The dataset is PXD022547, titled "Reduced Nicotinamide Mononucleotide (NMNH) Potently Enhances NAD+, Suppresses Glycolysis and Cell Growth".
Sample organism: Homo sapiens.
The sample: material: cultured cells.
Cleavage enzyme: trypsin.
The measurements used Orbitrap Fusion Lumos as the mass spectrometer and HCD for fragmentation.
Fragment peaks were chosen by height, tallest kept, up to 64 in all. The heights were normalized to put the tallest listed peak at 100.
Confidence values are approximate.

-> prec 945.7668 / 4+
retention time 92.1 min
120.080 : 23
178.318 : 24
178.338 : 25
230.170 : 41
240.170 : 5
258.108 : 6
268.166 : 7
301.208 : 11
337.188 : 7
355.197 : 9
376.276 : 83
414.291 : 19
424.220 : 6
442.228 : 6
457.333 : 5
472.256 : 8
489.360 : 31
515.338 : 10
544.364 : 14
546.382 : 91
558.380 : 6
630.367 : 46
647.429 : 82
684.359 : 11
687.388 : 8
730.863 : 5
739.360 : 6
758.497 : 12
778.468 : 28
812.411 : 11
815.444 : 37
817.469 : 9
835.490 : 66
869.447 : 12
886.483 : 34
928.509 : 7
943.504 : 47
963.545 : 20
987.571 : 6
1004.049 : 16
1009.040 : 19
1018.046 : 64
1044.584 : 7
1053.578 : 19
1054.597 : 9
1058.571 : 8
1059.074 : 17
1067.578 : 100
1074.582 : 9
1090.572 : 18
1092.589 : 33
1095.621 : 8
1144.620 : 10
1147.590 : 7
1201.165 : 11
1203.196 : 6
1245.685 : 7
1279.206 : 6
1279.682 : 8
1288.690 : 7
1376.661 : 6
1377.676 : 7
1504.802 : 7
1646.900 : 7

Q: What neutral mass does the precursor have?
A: In daltons, 3779.038, from (m/z − 1.00728) × 4.

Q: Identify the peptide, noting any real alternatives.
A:
#1 (tmt)-AITDGQAGFGNDTLSK(tmt)VPGISSIEQGMTGLK(tmt)	0.99

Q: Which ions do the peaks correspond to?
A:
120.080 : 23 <imm F>
178.318 : 24 <?>
178.338 : 25 <?>
230.170 : 41 <tag ion>
240.170 : 5 <?>
258.108 : 6 <internal EQ>
268.166 : 7 <internal PGI>
301.208 : 11 <b(1)>
337.188 : 7 <?>
355.197 : 9 <internal PGIS>
376.276 : 83 <y(1)>
414.291 : 19 <b(2)>
424.220 : 6 <?>
442.228 : 6 <internal PGISS>
457.333 : 5 <internal K(tmt)V>
472.256 : 8 <?>
489.360 : 31 <y(2)>
515.338 : 10 <b(3)>
544.364 : 14 <internal SK(tmt)V>
546.382 : 91 <y(3)>
558.380 : 6 <internal LSK(tmt)>
630.367 : 46 <b(4)>
647.429 : 82 <y(4)>
684.359 : 11 <?>
687.388 : 8 <b(5)>
730.863 : 5 <?>
739.360 : 6 <?>
758.497 : 12 <?>
778.468 : 28 <y(5)>
812.411 : 11 <?>
815.444 : 37 <b(6)>
817.469 : 9 <?>
835.490 : 66 <y(6)>
869.447 : 12 <?>
886.483 : 34 <b(7)>
928.509 : 7 <?>
943.504 : 47 <b(8)>
963.545 : 20 <y(7)>
987.571 : 6 <?>
1004.049 : 16 <?>
1009.040 : 19 <b(16)-H2O++>
1018.046 : 64 <b(16)++>
1044.584 : 7 <?>
1053.578 : 19 <?>
1054.597 : 9 <?>
1058.571 : 8 <b(17)-H2O++>
1059.074 : 17 <b(17)-NH3++>
1067.578 : 100 <b(17)++>
1074.582 : 9 <y(8)-H2O>
1090.572 : 18 <b(9)>
1092.589 : 33 <y(8)>
1095.621 : 8 <?>
1144.620 : 10 <b(19)++>
1147.590 : 7 <b(10)>
1201.165 : 11 <b(20)++>
1203.196 : 6 <?>
1245.685 : 7 <?>
1279.206 : 6 <?>
1279.682 : 8 <b(22)-NH3++>
1288.690 : 7 <?>
1376.661 : 6 <b(12)>
1377.676 : 7 <b(12) M+1>
1504.802 : 7 <?>
1646.900 : 7 <y(14)>

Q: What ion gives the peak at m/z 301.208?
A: Ion b(1) is the peak at m/z 301.208: the first residue (A), charge 1+.

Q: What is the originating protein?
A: YTH domain-containing family protein 3 (YTHDF3, Q7Z739), residues 165 to 195.